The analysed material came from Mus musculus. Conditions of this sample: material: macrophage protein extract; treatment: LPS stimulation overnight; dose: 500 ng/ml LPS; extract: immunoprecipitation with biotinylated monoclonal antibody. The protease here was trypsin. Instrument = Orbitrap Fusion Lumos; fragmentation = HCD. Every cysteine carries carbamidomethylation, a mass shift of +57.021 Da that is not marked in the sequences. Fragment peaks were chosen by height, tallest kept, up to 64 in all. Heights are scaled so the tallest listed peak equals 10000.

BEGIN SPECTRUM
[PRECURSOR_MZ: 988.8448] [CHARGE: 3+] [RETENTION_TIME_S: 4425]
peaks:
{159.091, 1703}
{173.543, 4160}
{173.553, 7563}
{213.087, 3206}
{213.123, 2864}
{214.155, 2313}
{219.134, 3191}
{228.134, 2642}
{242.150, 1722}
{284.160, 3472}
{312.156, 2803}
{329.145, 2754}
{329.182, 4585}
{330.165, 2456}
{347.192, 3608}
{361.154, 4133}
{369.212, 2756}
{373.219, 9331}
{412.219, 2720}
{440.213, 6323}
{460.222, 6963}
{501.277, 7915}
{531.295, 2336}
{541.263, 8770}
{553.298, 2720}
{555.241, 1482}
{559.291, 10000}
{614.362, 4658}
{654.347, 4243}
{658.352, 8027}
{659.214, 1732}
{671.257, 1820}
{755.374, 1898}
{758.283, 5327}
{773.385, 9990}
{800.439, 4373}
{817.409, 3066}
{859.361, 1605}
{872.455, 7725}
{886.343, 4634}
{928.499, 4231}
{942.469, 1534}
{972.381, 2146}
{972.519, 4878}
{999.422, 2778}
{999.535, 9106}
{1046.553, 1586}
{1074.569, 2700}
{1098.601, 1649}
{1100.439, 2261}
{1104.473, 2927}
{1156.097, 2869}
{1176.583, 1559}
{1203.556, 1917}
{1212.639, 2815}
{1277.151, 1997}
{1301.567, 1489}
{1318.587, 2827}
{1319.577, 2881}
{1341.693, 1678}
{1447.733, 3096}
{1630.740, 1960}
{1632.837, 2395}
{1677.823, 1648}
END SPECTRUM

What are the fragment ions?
[(373.219, "y3"), (501.277, "y4"), (614.362, "y5"), (800.439, "y6"), (928.499, "y7"), (999.535, "y8"), (1098.601, "y9"), (1447.733, "y12"), (972.519, "y17^2"), (1074.569, "y19^2"), (1156.097, "y20^2"), (1212.639, "y21^2"), (1277.151, "y22^2"), (213.123, "b2"), (284.160, "b3"), (412.219, "b4"), (541.263, "b5"), (654.347, "b6"), (817.409, "b7"), (1632.837, "b15"), (214.155, "LQ-CO internal"), (242.150, "LQ internal"), (329.145, "AQE internal"), (159.091, "W immonium")]

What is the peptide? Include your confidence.
1. (+42.01)-AVAQELYGFPASKLDSFVAQWLQPTR - 99%